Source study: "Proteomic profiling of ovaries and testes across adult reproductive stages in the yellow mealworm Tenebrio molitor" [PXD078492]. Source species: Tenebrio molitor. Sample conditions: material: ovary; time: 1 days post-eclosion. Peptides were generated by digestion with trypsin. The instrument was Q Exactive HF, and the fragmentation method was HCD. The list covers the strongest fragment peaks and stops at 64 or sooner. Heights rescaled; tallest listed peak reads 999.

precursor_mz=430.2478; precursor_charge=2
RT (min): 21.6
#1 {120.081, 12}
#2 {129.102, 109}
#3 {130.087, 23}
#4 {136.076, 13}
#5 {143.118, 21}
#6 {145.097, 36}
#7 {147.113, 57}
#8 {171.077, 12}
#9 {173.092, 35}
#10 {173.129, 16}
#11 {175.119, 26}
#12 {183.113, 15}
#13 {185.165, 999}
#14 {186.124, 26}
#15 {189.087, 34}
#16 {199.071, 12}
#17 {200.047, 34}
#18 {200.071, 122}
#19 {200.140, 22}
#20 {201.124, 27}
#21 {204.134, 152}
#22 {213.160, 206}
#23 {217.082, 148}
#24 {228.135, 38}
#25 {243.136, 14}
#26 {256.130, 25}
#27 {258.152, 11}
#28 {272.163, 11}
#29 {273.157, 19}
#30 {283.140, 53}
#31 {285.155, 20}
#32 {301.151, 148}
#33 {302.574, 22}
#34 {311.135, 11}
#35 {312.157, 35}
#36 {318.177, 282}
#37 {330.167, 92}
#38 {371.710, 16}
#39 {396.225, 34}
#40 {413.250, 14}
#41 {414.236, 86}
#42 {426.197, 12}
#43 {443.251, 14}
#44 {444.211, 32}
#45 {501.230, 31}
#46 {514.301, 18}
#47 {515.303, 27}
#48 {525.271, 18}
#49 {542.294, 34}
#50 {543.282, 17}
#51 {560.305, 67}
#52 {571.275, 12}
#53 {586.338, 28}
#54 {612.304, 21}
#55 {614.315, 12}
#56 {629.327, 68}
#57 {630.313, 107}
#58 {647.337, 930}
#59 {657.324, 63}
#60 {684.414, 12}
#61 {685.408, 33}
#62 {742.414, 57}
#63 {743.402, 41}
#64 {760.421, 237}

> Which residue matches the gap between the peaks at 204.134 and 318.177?
gap=114.043; residue=asparagine (N); residue mass=114.043

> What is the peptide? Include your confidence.
VLSELNGK
How sure: 0.99
Lower-ranked matches: -

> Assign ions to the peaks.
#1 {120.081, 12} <unassigned>
#2 {129.102, 109} <y1-18>
#3 {130.087, 23} <y1-17>
#4 {136.076, 13} <unassigned>
#5 {143.118, 21} <unassigned>
#6 {145.097, 36} <unassigned>
#7 {147.113, 57} <y1>
#8 {171.077, 12} <unassigned>
#9 {173.092, 35} <unassigned>
#10 {173.129, 16} <int(LS-28)>
#11 {175.119, 26} <unassigned>
#12 {183.113, 15} <int(LS-18)>
#13 {185.165, 999} <a2>
#14 {186.124, 26} <y2-18>
#15 {189.087, 34} <int(SE-28)>
#16 {199.071, 12} <int(SE-18)>
#17 {200.047, 34} <unassigned>
#18 {200.071, 122} <unassigned>
#19 {200.140, 22} <int(LN-28)>
#20 {201.124, 27} <int(LS)>
#21 {204.134, 152} <y2>
#22 {213.160, 206} <b2>
#23 {217.082, 148} <int(SE)>
#24 {228.135, 38} <int(LN)>
#25 {243.136, 14} <int(EL)>
#26 {256.130, 25} <unassigned>
#27 {258.152, 11} <unassigned>
#28 {272.163, 11} <unassigned>
#29 {273.157, 19} <unassigned>
#30 {283.140, 53} <unassigned>
#31 {285.155, 20} <int(LNG)>
#32 {301.151, 148} <y3-17>
#33 {302.574, 22} <unassigned>
#34 {311.135, 11} <unassigned>
#35 {312.157, 35} <int(LSE-18)>
#36 {318.177, 282} <y3>
#37 {330.167, 92} <int(LSE)>
#38 {371.710, 16} <y7-18(2+)>
#39 {396.225, 34} <unassigned>
#40 {413.250, 14} <y4-18>
#41 {414.236, 86} <y4-17>
#42 {426.197, 12} <unassigned>
#43 {443.251, 14} <int(LSEL)>
#44 {444.211, 32} <int(SELN)>
#45 {501.230, 31} <unassigned>
#46 {514.301, 18} <unassigned>
#47 {515.303, 27} <unassigned>
#48 {525.271, 18} <unassigned>
#49 {542.294, 34} <y5-18>
#50 {543.282, 17} <y5-17>
#51 {560.305, 67} <y5>
#52 {571.275, 12} <unassigned>
#53 {586.338, 28} <unassigned>
#54 {612.304, 21} <unassigned>
#55 {614.315, 12} <unassigned>
#56 {629.327, 68} <y6-18>
#57 {630.313, 107} <y6-17>
#58 {647.337, 930} <y6>
#59 {657.324, 63} <unassigned>
#60 {684.414, 12} <unassigned>
#61 {685.408, 33} <unassigned>
#62 {742.414, 57} <y7-18>
#63 {743.402, 41} <unassigned>
#64 {760.421, 237} <y7>